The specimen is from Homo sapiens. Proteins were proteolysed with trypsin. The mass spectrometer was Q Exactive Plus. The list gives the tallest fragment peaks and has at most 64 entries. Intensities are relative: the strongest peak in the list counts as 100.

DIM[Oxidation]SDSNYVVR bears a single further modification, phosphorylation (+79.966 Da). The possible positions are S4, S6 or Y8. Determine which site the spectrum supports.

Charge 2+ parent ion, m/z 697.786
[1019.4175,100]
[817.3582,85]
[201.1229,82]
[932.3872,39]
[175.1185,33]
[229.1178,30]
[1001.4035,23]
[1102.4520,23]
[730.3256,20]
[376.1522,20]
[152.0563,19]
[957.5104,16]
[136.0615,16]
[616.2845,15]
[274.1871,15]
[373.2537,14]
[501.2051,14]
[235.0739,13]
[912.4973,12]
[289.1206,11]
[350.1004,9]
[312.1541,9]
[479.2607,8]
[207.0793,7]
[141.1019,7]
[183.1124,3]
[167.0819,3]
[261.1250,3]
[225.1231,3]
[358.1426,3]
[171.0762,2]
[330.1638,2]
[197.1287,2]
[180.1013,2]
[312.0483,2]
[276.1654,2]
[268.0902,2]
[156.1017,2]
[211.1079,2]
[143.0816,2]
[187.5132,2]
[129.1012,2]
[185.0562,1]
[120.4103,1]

The modification is assigned to Y8: DIM[Oxidation]SDSNY[Phospho]VVR. Ion(s) y4+ at 616.2845 and y5+ at 730.3256: match for Y8, no match for S6. The signal assigned to y5+ at 730.3256, y6+ at 817.3582 and y7+ at 932.3872 is compatible with Y8 and not with S4.

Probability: 99%
Annotation:
mz,ion
175.1185,y1+
201.1229,a2+
207.0793,internal-M[Oxidation]S-CO
211.1079,b2-H2O+
229.1178,b2+
235.0739,internal-M[Oxidation]S
261.1250,internal-IM[Oxidation]
274.1871,y2+
312.1541,b3-CH4SO+
350.1004,internal-M[Oxidation]SD
358.1426,b3-H2O+
373.2537,y3+
376.1522,b3+
501.2051,y8-H2O++
616.2845,y4+
730.3256,y5+
817.3582,y6+
932.3872,y7+
1001.4035,y8-H2O+
1019.4175,y8+
1102.4520,y9-CH4SO+